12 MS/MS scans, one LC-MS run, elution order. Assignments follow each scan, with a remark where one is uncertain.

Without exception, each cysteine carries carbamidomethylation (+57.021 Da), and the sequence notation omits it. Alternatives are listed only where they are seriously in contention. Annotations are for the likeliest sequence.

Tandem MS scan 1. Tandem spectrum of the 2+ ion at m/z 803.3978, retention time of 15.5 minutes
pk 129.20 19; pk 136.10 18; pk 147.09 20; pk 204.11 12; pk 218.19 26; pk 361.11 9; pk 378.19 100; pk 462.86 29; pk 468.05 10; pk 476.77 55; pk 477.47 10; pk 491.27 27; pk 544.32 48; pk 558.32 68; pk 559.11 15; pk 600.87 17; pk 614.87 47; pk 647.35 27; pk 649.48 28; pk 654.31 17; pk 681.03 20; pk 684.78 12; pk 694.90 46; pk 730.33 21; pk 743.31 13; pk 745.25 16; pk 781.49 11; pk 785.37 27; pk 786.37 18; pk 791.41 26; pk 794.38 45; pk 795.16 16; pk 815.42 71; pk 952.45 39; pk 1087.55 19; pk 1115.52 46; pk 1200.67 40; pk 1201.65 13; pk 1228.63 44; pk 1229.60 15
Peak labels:
- 147.09: y1
- 218.19: y2
- 378.19: y3
- 491.27: y4
- 654.31: y5
- 791.41: y6
- 815.42: b8
- 952.45: b9
- 476.77: b9^2+
- 1115.52: b10
- 558.32: b10^2+
- 1228.63: b11
- 614.87: b11^2+
- 694.90: b12^2+
- 730.33: b13^2+
- 129.20: y1-H2O
- 361.11: y3-NH3
- 1087.55: a10
- 794.38: prec-H2O^2+
- 136.10: imm Y
- 1229.60: b11 13C
Match: TGLGQRSDHYICAK
Match probability: 90%
Mass error: +5.1 ppm
Intensity explained: 67%
Bond coverage: 6 of 13
Protein: Beta-defensin 1 (DEFB1, Q6R953)
Position in protein: 26-39
Measured neutral mass: 1604.781 Da

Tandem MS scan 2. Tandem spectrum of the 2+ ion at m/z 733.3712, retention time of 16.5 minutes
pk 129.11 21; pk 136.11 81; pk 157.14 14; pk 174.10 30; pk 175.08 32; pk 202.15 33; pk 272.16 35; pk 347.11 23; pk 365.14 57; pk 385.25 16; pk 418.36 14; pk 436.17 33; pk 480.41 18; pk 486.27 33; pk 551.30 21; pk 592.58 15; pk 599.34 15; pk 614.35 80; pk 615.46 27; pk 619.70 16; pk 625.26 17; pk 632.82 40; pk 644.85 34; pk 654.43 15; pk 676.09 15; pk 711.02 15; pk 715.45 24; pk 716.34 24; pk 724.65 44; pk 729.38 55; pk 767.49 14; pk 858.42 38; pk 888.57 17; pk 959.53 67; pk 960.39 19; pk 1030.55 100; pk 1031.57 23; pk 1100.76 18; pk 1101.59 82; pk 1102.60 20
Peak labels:
- 175.08: y1
- 272.16: y2
- 385.25: y3
- 486.27: y4
- 614.35: y5
- 729.38: y6
- 858.42: y7
- 959.53: y8
- 480.41: y8^2+
- 1030.55: y9
- 1101.59: y10
- 551.30: y10^2+
- 632.82: y11^2+
- 202.15: b2
- 365.14: b3
- 436.17: b4
- 157.14: y1-H2O
- 347.11: b3-H2O
- 174.10: a2
- 724.65: prec-H2O^2+
- 136.11: imm Y
- 615.46: y5 13C
- 960.39: y8 13C
- 1031.57: y9 13C
- 1102.60: y10 13C
Match: NSYAATEN(deam)KTLPR
Match probability: 99%
Mass error: +4.8 ppm
Intensity explained: 79%
Bond coverage: 11 of 12
Measured neutral mass: 1464.728 Da

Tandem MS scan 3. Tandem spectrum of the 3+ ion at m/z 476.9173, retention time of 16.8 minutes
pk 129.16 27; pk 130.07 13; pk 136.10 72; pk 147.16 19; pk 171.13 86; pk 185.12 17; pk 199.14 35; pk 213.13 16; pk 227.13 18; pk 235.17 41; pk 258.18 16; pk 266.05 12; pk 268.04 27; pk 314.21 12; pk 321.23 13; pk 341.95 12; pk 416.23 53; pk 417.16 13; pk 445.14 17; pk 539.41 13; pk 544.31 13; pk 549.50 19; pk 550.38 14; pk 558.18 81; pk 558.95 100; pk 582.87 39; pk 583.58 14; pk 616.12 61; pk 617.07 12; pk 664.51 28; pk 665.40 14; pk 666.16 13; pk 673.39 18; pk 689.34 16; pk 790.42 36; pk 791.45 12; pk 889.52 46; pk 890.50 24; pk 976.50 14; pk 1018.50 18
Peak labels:
- 147.16: y1
- 544.31: y4
- 673.39: y5
- 889.52: y7
- 445.14: y7^2+
- 1018.50: y8
- 558.18: y9^2+
- 616.12: y10^2+
- 199.14: b2
- 314.21: b3
- 321.23: b6^2+
- 258.18: y2-NH3
- 549.50: y9-H2O^2+
- 171.13: a2
- 890.50: y7 13C
Match: VVDPETDERLQK
Match probability: 99%
Mass error: +3.1 ppm
Intensity explained: 43%
Bond coverage: 8 of 11
Measured neutral mass: 1427.730 Da

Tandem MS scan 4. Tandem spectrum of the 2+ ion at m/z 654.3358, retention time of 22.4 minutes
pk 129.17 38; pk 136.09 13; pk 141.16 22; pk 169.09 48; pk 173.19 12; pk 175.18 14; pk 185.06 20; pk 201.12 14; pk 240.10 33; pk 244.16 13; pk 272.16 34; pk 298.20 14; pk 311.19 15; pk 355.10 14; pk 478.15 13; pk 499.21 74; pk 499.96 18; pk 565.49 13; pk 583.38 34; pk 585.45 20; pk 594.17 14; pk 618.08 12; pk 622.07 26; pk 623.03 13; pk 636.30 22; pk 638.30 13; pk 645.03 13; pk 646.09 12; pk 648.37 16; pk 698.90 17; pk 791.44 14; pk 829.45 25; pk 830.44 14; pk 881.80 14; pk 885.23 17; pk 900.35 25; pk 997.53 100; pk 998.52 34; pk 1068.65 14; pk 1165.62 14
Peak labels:
- 175.18: y1
- 272.16: y2
- 585.45: y5
- 829.45: y7
- 900.35: y8
- 997.53: y9
- 499.21: y9^2+
- 1068.65: y10
- 1165.62: y11
- 583.38: y11^2+
- 240.10: b3
- 311.19: b4
- 830.44: y7 13C
- 998.52: y9 13C
Match: AAPAPAEDAIEPR
Match probability: 99%
Mass error: +4.1 ppm
Intensity explained: 50%
Bond coverage: 8 of 12
Measured neutral mass: 1306.657 Da

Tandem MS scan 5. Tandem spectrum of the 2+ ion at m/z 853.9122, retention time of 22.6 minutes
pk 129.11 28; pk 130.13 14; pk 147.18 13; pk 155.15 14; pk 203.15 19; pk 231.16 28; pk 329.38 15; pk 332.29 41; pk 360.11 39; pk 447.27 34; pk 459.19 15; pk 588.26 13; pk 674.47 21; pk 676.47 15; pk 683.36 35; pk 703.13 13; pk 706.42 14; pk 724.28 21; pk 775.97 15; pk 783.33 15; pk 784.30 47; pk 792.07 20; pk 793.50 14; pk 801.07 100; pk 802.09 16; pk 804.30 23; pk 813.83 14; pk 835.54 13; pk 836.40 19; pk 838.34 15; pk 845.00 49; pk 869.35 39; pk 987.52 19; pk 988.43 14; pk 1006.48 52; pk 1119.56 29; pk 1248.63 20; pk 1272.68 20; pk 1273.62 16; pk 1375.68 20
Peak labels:
- 147.18: y1
- 332.29: y3
- 447.27: y4
- 706.42: y6
- 869.35: y7
- 1006.48: y8
- 1119.56: y9
- 1248.63: y10
- 674.47: y11^2+
- 231.16: b2
- 360.11: b3
- 459.19: b4
- 588.26: b5
- 838.34: b7
- 1375.68: b11
- 129.11: y1-H2O
- 683.36: b6-H2O
- 203.15: a2
- 845.00: prec-H2O^2+
Match: TEEVELHYCVN(deam)GKK
Match probability: 99%
Mass error: +6.9 ppm
Intensity explained: 53%
Bond coverage: 10 of 13
Measured neutral mass: 1705.810 Da

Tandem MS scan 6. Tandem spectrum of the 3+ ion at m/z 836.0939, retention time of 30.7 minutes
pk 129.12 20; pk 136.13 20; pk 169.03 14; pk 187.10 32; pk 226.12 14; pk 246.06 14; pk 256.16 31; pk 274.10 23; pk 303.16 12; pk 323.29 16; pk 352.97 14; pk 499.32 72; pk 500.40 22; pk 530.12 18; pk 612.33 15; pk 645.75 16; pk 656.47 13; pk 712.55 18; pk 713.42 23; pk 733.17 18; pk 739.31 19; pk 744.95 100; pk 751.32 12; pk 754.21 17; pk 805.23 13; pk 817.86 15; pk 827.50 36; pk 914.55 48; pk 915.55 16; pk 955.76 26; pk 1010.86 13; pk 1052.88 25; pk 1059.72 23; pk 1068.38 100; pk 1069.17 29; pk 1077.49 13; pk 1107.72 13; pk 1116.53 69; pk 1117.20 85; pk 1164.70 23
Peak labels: -
Match: no peptide assigned
Measured neutral mass: 2505.260 Da

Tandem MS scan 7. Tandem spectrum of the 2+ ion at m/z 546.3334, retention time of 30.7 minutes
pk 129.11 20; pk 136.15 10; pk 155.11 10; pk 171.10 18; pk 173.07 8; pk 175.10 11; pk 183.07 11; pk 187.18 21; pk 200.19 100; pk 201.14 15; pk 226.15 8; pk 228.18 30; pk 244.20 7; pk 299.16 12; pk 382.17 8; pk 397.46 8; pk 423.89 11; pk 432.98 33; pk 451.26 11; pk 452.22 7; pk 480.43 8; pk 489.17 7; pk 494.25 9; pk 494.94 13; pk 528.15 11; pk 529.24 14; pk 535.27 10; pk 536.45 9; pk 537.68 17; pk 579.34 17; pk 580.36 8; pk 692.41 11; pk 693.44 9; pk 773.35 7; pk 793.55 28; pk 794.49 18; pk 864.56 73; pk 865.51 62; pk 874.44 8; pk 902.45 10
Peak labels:
- 175.10: y1
- 451.26: y3
- 579.34: y4
- 692.41: y5
- 793.55: y6
- 397.46: y6^2+
- 864.56: y7
- 432.98: y7^2+
- 489.17: y8^2+
- 228.18: b2
- 299.16: b3
- 423.89: y7-H2O^2+
- 480.43: y8-H2O^2+
- 382.17: b4-H2O
- 200.19: a2
- 136.15: imm Y
- 580.36: y4 13C
- 794.49: y6 13C
Match: NIATIKYLR
Match probability: 99%
Mass error: +2.2 ppm
Intensity explained: 57%
Bond coverage: 7 of 8
Measured neutral mass: 1090.652 Da

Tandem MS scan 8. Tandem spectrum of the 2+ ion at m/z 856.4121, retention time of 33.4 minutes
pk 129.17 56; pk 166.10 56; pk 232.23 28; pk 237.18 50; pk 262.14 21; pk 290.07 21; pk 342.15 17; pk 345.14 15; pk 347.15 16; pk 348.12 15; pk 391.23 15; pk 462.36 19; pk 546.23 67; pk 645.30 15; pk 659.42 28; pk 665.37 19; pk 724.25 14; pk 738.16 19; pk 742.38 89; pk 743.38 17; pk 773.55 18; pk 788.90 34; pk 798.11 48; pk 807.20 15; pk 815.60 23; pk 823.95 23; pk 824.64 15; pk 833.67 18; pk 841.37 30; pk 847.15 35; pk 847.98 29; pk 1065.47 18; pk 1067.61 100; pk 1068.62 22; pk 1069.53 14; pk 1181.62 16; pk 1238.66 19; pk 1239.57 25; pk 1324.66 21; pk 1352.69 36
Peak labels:
- 262.14: y2
- 546.23: y4
- 841.37: y7
- 1067.61: y9
- 1181.62: y10
- 1238.66: y11
- 345.14: b3
- 129.17: y1-H2O
- 391.23: y3-H2O
- 724.25: b7-H2O
- 645.30: b6 or y5
- 742.38: y6 or b7
- 847.15: prec-H2O^2+
- 1068.62: y9 13C
Match: IACEGNPEVPVHFDK
Match probability: 99%
Mass error: +3.6 ppm
Intensity explained: 44%
Bond coverage: 7 of 14
Measured neutral mass: 1710.810 Da

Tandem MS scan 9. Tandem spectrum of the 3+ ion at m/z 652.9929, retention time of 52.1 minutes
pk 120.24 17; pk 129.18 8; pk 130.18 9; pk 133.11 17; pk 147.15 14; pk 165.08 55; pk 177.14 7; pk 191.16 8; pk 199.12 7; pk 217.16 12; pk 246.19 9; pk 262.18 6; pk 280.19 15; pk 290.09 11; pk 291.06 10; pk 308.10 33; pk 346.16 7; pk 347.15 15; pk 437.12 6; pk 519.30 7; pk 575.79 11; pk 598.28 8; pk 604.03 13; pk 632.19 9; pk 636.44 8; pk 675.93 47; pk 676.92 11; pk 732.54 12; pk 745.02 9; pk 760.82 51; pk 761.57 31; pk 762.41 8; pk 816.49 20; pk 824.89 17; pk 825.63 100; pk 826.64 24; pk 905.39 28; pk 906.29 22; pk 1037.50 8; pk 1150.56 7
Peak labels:
- 147.15: y1
- 246.19: y2
- 347.15: y3
- 1037.50: y10
- 519.30: y10^2+
- 1150.56: y11
- 575.79: y11^2+
- 632.19: y12^2+
- 675.93: y13^2+
- 732.54: y14^2+
- 760.82: y15^2+
- 825.63: y16^2+
- 604.03: y17^3+
- 308.10: b2
- 437.12: b3
- 129.18: y1-H2O
- 130.18: y1-NH3
- 816.49: y16-H2O^2+
- 290.09: b2-H2O
- 280.19: a2
Match: FCEGLSILN(deam)RGSSGMTVK
Match probability: 90%
Mass error: +6.3 ppm
Intensity explained: 56%
Bond coverage: 11 of 17
Measured neutral mass: 1955.957 Da

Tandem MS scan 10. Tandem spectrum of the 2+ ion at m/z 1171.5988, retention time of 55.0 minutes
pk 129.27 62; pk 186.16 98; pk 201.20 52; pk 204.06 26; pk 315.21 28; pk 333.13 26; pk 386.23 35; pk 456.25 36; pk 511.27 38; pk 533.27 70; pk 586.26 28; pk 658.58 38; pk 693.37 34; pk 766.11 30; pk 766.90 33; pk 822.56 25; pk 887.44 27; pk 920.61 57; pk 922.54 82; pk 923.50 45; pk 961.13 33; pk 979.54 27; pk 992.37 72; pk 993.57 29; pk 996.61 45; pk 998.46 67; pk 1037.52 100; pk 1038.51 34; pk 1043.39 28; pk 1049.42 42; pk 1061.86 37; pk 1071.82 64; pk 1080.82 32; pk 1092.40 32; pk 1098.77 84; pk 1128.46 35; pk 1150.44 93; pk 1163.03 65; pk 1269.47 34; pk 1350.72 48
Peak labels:
- 922.54: y9
- 1037.52: y10
- 1150.44: y11
- 1350.72: y13
- 1043.39: y19^2+
- 1071.82: y20^2+
- 1128.46: y21^2+
- 201.20: b2
- 386.23: b4
- 533.27: b5
- 693.37: b6
- 822.56: b7
- 992.37: b9
- 998.46: b19^2+
- 1098.77: b21^2+
- 1163.03: prec-H2O^2+
- 923.50: y9 13C
- 1038.51: y10 13C
Match: SLGKFCEGLSILN(deam)RGSSGMTVK
Match probability: 95%
Mass error: +2.6 ppm
Intensity explained: 55%
Bond coverage: 13 of 21
Measured neutral mass: 2341.183 Da

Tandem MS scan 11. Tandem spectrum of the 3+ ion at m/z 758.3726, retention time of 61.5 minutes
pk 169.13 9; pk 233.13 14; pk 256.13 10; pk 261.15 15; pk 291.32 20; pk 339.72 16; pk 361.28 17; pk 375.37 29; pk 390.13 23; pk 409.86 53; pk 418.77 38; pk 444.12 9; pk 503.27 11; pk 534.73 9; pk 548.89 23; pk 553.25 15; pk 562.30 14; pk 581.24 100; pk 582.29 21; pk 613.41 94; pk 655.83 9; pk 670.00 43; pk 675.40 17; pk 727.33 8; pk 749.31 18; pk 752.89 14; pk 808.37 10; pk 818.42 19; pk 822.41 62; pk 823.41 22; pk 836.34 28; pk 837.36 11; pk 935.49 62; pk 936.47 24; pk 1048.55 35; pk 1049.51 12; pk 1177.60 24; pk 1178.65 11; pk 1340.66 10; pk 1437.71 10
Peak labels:
- 562.30: y5
- 675.40: y6
- 822.41: y7
- 935.49: y8
- 1048.55: y9
- 1177.60: y10
- 1340.66: y11
- 1437.71: y12
- 444.12: b4
- 581.24: b5
- 339.72: b6^2+
- 749.31: b7
- 375.37: b7^2+
- 836.34: b8
- 418.77: b8^2+
- 548.89: b10^2+
- 613.41: b11^2+
- 670.00: b12^2+
- 818.42: b8-H2O
- 553.25: a5
- 808.37: a8
- 291.32: b5^2+ or y3
- 582.29: b5 13C
- 823.41: y7 13C
- 837.36: b8 13C
- 936.47: y8 13C
- 1049.51: y9 13C
- 1178.65: y10 13C
Match: (fo)-RDSGHPASPYEIIFLRDSQG
Match probability: 65%
Also possible: RDS(fo)GHPASPYEIIFLRDSQG (prob. 15%)
Measured neutral mass: 2272.096 Da

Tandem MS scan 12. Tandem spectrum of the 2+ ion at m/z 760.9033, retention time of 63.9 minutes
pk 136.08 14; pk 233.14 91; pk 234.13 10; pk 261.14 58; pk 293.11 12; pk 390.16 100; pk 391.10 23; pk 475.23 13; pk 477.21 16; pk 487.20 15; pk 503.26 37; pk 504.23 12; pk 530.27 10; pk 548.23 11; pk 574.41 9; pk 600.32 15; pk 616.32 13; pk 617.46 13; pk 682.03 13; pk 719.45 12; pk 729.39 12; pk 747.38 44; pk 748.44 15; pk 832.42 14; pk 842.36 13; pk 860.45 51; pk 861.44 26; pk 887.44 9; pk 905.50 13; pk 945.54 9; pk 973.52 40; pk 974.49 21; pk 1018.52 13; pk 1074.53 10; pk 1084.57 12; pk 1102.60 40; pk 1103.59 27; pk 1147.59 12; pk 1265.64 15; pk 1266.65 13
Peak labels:
- 574.41: y5
- 973.52: y9
- 487.20: y9^2+
- 261.14: b2
- 548.23: b5
- 860.45: b8
- 530.27: b5-H2O
- 617.46: b6-H2O
- 842.36: b8-H2O
- 233.14: a2
- 861.44: b8 13C
- 974.49: y9 13C
Match: IFSSLSPKSQDPSK
Match probability: 30%
Measured neutral mass: 1519.792 Da

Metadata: The material is from Sus scrofa domesticus. Extracellular vesicles isolated by differential ultracentrifugation and 0.22 µm filtration; lysed in 8 M urea, trypsin digested; nano-LC C18 75 min gradient on UltiMate 3000 coupled to Orbitrap Fusion Lumos, positive mode, data-dependent acquisition. Proteins were cut into peptides with trypsin. Fragmentation mode: HCD. Fragment m/z values are accurate only to about 0.5.